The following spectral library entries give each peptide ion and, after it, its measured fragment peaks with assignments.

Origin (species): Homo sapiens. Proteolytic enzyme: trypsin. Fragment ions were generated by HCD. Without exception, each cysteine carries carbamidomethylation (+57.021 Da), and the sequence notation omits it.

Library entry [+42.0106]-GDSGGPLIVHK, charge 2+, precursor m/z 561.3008
110.07 18 imm(H)
120.08 20
125.07 11
129.10 16 y1-H2O
130.05 11
130.09 14 y1-NH3
136.08 9
143.08 24
145.06 10 int SG
147.11 27 y1
155.08 8 int GP
169.06 25
175.07 10 int DS-CO
175.12 8
180.10 23
183.15 11
187.07 64 a2
197.06 26 b2-H2O
197.13 8
202.08 11 int SGG
203.07 8 int DS
215.07 80 b2
237.14 18 int VH
242.08 11
261.13 18
266.08 8
266.16 17 y2-H2O
284.09 14 b3-H2O
284.17 82 y2
295.10 10
302.10 17 b3
323.10 13
341.11 17 b4-H2O
344.73 7
353.73 29 y6²⁺
359.12 8 b4
380.12 13
382.24 30 y7²⁺
383.24 62 y3
398.13 11 b5-H2O
410.76 19 y8²⁺
416.14 10 b5
417.22 8
454.27 37 y9²⁺
496.32 26 y4
497.31 7
511.79 11 y10²⁺
513.20 12 b6
543.29 11
552.29 18 prec-H2O²⁺
598.28 15 a7
608.27 10 b7-H2O
609.42 12 y5
626.29 11 b7
676.30 9
706.46 70 y6
747.33 15
761.44 9
763.48 49 y7
820.50 79 y8
833.44 13
860.41 22
861.43 9
907.54 100 y9
Confidence: secure, 99%